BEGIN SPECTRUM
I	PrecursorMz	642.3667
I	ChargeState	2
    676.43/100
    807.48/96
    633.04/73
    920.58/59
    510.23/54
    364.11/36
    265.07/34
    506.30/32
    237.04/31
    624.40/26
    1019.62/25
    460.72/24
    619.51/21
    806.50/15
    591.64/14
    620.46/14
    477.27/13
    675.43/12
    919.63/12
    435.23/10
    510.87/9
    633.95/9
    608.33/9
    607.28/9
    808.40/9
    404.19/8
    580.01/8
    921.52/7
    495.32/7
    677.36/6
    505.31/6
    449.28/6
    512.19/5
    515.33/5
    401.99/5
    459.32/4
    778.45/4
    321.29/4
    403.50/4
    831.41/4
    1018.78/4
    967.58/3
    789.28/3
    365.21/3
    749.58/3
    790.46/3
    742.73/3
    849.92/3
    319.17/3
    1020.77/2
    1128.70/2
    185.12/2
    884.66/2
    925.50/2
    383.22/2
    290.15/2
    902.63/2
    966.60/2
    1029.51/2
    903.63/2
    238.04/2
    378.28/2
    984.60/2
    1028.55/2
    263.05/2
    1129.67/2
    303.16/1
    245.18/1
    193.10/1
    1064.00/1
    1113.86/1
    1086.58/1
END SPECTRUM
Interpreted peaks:
185.12 → y1
321.29 → y2
435.23 → y3
506.30 → y4
619.51 → y5
676.43 → y6
807.48 → y7
404.19 → y7^2
920.58 → y8
460.72 → y8^2
1019.62 → y9
510.23 → y9^2
265.07 → b2
364.11 → b3
477.27 → b4
608.33 → b5
778.45 → b7
902.63 → y8-18
459.32 → b4-18
831.41 → b8-18
237.04 → a2
449.28 → a4
633.04 → precursor-18^2
365.21 → b3+i
677.36 → y6+i
808.40 → y7+i
921.52 → y8+i
1020.77 → y9+i
Hits: {"TYVIMGIANK(+8)R(+10)": "near certain, 99%"}
PTMs: a heavy SILAC label on K10 and a heavy SILAC label on R11
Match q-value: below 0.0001
Taxon: Staphylococcus aureus

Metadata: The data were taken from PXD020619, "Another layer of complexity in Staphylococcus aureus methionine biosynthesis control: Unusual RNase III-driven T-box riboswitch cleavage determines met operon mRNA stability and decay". Source organism: Staphylococcus aureus subsp. aureus str. Newman. Digestion was done with trypsin. MS2 resolution: low (0.5 m/z tolerance).